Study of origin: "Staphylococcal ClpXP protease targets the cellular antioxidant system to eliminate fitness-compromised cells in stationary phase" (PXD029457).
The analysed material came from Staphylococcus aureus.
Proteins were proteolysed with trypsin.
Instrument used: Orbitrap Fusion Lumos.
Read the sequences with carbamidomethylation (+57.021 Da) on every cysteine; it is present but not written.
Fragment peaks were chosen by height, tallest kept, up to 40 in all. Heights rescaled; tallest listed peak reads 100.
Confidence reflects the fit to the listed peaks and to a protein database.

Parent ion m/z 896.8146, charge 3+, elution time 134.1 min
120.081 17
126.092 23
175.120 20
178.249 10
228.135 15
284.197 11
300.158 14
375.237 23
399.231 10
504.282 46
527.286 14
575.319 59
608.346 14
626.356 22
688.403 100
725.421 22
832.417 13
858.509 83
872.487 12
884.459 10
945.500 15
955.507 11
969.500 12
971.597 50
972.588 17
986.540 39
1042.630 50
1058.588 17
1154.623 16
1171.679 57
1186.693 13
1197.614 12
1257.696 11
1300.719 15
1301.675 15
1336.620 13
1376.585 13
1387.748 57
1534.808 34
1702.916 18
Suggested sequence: EGIVQVVFNPAFSEEALK[Acetyl]IAETVR 90%
Molecular formula: C122H194N30O38
Mass error: +1.8 ppm
Intensity explained: 83%
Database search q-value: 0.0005
Protein: Aspartate--tRNA ligase (aspS, P67014)
Precursor neutral mass: 2687.422 Da
Stretches of unproven order: E1-I3, P10-A11, T22-V23
Assigned peaks:
* 688.403 = y6
* 858.509 = y7
* 575.319 = y5
* 1171.679 = y10
* 1387.748 = y12
* 971.597 = y8
* 1042.630 = y9
* 504.282 = y4
* 986.540 = b9
* 1534.808 = y13
* 126.092 = imm. K(ac)-NH3
* 375.237 = y3
* 626.356 = b6
* 725.421 = b7
* 175.120 = y1
* 1702.916 = y15
* 120.081 = imm. F
* 1154.623 = b11
* 1300.719 = y11
* 228.135 = internal VQ
* 300.158 = b3
* 608.346 = b6-H2O
* 527.286 = b5
* 969.500 = b9-NH3
* 872.487 = b8
* 284.197 = internal LK[Acetyl]
* 399.231 = b4